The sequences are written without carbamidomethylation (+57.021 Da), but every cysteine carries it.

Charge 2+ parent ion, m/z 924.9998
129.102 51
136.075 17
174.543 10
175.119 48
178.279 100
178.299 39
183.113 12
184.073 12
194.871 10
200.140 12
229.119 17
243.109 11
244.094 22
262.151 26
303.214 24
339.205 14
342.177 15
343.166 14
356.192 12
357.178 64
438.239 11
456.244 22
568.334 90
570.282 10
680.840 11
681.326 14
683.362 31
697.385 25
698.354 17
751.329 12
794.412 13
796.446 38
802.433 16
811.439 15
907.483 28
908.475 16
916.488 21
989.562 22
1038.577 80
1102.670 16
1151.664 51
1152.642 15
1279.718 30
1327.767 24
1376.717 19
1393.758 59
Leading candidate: IDQVNQLLELDHQKR (near certain)
Mods: none
Chemical formula: C79H133N25O26
Bond coverage: 11 of 14
From protein: COP9 signalosome complex subunit 2 (Cops2, P61202)
Precursor neutral mass: 1847.985 Da
Order not shown by the fragments: I1-D2, L8-E9, H12-Q13
Annotated peaks: 568.334 (y4); 1038.577 (y8); 357.178 (b3); 1393.758 (y11); 1151.664 (y9); 175.119 (y1); 796.446 (y6); 683.362 (y5); 1279.718 (y10); 907.483 (b8-NH3); 697.385 (y11²⁺); 303.214 (y2); 244.094 (int. DQ); 456.244 (b4); 916.488 (precursor-NH3²⁺); 1376.717 (y11-NH3); 229.119 (b2); 698.354 (b6); 908.475 (y7-NH3); 802.433 (y13-NH3²⁺); 342.177 (int. QVN); 811.439 (b7); 681.326 (b6-NH3); 794.412 (b7-NH3); 356.192 (int. NQL); 438.239 (b4-H2O); 243.109 (int. NQ); 570.282 (b5)

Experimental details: Source species: Mus musculus. The study asks how the NMD endonuclease SMG6 acts in male germ cells and whether it links to the chromatoid body and the piRNA pathway. Testis lysates from adult mice were immunoprecipitated with anti-SMG6, anti-SMG7 or rabbit IgG control, and the bound proteins were identified by mass spectrometry. Sample details: material: chromatoid body from testis; genotype: control (Smg6 floxed, Ngn3-Cre negative); extract: DDX4 immunoprecipitation (chromatoid body isolation). Digestion enzyme: trypsin. Tandem mass spectra were obtained on LTQ Orbitrap Elite by means of HCD fragmentation.